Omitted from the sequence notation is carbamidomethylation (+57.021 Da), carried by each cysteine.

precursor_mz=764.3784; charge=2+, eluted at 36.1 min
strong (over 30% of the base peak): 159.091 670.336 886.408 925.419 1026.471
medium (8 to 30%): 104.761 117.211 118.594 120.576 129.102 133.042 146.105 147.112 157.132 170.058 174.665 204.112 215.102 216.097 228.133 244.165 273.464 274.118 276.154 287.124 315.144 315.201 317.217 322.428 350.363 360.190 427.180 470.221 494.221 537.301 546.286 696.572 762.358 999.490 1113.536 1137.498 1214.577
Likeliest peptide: VDVTNLSEPEEAPK
How sure: 0.99
Modified residues: none
Formula: C65H106N16O26
Intensity explained: 31%
Bond coverage: 9 of 13
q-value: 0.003
Neutral mass: 1526.742 Da
Ions assigned: 147.112 [y1], 244.165 [y2], 315.201 [y3], 670.336 [y6], 886.408 [y8], 999.490 [y9], 1113.536 [y10], 1214.577 [y11], 215.102 [b2], 129.102 [y1-H2O], 427.180 [PEEA internal]

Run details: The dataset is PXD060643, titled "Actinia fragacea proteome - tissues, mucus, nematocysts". The sample derives from Actinia fragacea. Digestion was done with trypsin. Instrument = Q Exactive HF.